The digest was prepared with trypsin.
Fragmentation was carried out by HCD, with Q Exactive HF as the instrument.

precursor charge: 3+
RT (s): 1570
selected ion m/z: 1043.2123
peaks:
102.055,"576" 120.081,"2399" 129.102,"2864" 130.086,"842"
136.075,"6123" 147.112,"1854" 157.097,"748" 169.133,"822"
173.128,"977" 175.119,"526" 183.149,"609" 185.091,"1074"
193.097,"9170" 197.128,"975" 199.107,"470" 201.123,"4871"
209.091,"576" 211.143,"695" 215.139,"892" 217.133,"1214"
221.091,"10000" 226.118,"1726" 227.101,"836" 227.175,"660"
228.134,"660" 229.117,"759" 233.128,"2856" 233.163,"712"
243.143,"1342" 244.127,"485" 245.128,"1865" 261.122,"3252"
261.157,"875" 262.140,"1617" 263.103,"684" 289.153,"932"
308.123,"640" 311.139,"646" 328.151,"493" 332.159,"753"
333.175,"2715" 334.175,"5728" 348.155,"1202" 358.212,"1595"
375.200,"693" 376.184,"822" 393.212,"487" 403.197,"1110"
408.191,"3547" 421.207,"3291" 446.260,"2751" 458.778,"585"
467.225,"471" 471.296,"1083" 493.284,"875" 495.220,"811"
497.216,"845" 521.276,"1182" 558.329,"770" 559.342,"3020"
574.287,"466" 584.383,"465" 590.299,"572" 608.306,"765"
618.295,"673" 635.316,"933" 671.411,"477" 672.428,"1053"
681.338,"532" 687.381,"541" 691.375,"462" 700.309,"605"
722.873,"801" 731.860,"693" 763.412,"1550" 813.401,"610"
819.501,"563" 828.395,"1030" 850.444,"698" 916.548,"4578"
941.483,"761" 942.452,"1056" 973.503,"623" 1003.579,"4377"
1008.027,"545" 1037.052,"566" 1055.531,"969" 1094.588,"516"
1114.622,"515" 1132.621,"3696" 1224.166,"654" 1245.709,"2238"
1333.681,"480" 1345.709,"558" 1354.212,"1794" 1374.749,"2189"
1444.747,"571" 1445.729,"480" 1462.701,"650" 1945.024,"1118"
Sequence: GYLSPYFINKPETGSVELESPFILLADK [99%]
Mods: none; Calculated monoisotopic mass: 3126.6165 Da; Precursor mass error: -0.5 ppm; Backbone bonds with an ion: 20 of 27; Measured neutral mass: 3126.615 Da; Stretches of unproven order: G1-Y2, P5-Y6, P11-V16
Ion assignments:
  147.112 y1
  262.140 y2
  333.175 y3
  446.260 y4
  559.342 y5
  672.428 y6
  819.501 y7
  916.548 y8
  458.778 y8^2+
  1003.579 y9
  1132.621 y10
  1245.709 y11
  1374.749 y12
  1945.024 y18
  1037.052 y19^2+
  1224.166 y22^2+
  1354.212 y24^2+
  221.091 b2
  334.175 b3
  421.207 b4
  828.395 b7
  941.483 b8
  129.102 y1-18
  130.086 y1-17
  244.127 y2-18
  493.284 y9-18^2+
  1114.622 y10-18
  1345.709 y24-17^2+
  403.197 b4-18
  193.097 a2
  393.212 a4
  157.097 internal SP-28
  173.128 internal LS-28
  185.091 internal SP
  199.107 internal PE-28
  201.123 internal LS
  209.091 internal PE-18
  217.133 internal PF-28
  227.101 internal PE
  227.175 internal IL
  228.134 internal IN
  229.117 internal VE
  233.128 internal PY-28
  233.163 internal FI-28
  243.143 internal NK
  245.128 internal PF
  261.122 internal PY
  261.157 internal FI
  311.139 internal YF
  328.151 internal PET
  332.159 internal SPF
  348.155 internal SPY
  358.212 internal PFI
  375.200 internal FIN
  408.191 internal PYF
  471.296 internal PFIL
  495.220 internal SPYF
  521.276 internal PYFI
  584.383 internal PFILL
  635.316 internal PYFIN
  763.412 internal PYFINK
  102.055 E immonium
  120.081 F immonium
  136.075 Y immonium